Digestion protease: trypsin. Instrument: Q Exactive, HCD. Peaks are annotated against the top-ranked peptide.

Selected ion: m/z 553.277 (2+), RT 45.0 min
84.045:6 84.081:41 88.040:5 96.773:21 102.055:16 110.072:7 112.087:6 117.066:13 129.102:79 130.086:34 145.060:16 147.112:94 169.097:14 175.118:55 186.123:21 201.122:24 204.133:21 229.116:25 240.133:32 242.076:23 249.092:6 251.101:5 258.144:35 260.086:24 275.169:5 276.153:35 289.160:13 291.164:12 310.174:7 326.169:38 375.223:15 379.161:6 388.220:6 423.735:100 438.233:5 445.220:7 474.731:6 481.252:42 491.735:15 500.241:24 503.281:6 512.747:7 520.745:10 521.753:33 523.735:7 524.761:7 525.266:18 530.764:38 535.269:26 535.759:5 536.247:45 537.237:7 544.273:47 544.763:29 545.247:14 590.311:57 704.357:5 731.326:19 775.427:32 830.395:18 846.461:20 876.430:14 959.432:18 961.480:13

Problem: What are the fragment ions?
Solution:
- 84.045: immonium E-H2O
- 84.081: immonium K-NH3
- 88.040: immonium D
- 102.055: immonium E
- 117.066: a(2)
- 129.102: y(1)-H2O
- 130.086: y(1)-NH3
- 145.060: b(2)
- 147.112: y(1)
- 201.122: internal-VE-CO
- 229.116: internal-VE
- 242.076: b(3)-H2O
- 258.144: y(2)-H2O
- 260.086: b(3)
- 276.153: y(2)
- 375.223: y(3)
- 388.220: y(6)(2+)
- 423.735: y(7)(2+)
- 481.252: y(8)(2+)
- 503.281: y(4)
- 524.761: y(9)(2+)
- 544.273: parent-H2O(2+)
- 544.763: parent-NH3(2+)
- 590.311: y(5)
- 731.326: b(7)
- 775.427: y(6)
- 830.395: b(8)
- 846.461: y(7)
- 959.432: b(9)
- 961.480: y(8)

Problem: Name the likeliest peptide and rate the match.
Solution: GSDAK[Carbamidomethyl]SQVEK
Certainty: probable

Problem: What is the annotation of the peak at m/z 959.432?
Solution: Ion b(9) is the peak at m/z 959.432: the first 9 residues (GSDAKSQVE), charge 1+.

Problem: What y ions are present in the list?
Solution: y1, y2, y3, y4, y5, y6, y7, y8 and y9.

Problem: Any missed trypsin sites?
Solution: No missed sites.

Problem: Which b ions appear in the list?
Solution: b2, b3, b7, b8 and b9.